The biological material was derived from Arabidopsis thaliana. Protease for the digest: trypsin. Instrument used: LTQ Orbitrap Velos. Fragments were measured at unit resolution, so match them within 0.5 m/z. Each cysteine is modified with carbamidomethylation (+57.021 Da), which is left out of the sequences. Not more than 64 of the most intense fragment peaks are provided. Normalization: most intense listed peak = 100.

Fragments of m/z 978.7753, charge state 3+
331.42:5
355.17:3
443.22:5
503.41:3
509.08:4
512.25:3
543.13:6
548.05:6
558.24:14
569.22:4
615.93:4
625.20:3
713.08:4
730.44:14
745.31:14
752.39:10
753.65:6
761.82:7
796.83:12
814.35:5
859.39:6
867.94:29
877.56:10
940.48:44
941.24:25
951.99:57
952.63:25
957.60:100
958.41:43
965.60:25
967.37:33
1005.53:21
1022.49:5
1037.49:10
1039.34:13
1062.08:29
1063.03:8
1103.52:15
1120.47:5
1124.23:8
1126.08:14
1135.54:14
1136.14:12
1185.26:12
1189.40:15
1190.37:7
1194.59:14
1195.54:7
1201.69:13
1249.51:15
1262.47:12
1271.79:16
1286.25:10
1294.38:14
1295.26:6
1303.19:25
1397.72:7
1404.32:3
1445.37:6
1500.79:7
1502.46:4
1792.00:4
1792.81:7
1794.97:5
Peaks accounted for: no ion series assigned
Peptide matches: unknown
Neutral mass: 2933.304 Da